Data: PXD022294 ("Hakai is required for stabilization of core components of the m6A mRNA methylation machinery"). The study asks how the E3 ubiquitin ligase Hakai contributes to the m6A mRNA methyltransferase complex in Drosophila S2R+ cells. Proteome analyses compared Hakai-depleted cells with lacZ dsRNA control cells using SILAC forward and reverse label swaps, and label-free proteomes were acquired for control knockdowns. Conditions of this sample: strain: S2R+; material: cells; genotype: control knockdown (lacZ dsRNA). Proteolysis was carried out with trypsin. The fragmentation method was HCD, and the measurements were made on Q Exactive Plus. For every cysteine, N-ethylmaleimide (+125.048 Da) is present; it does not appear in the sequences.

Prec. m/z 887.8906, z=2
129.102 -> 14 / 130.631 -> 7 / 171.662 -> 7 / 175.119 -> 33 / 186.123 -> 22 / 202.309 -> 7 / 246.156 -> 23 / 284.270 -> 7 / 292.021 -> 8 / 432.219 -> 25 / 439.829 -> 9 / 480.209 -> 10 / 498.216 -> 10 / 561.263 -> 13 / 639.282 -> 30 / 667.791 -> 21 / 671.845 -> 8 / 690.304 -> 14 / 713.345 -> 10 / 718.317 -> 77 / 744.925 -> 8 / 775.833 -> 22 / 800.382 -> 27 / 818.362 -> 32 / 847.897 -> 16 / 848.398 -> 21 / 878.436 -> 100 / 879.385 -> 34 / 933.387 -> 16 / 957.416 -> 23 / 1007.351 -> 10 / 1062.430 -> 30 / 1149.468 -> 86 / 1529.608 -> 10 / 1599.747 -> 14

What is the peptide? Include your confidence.
[Gln->pyro-Glu]-QLDTGKSEDQEEGEAR
Confidence: firm

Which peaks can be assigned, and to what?
175.119 = y1, 186.123 = internal GK, 246.156 = y2, 432.219 = y4, 480.209 = b5-H2O, 498.216 = b5, 561.263 = y5, 639.282 = y11++, 667.791 = y12++, 690.304 = y6, 713.345 = b7, 718.317 = y13++, 775.833 = y14++, 818.362 = y7, 933.387 = y8, 957.416 = b9, 1062.430 = y9, 1149.468 = y10, 1529.608 = b14

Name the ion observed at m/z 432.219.
m/z 432.219 is identified as y4, representing the last 4 residues (GEAR), charge 1+.

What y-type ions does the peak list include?
y1, y2, y4, y5, y6, y7, y8, y9, y10, y11, y12, y13 and y14.

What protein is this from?
U5 small nuclear ribonucleoprotein 200 kDa helicase (Brr2, Q9VUV9), residues 367 to 382.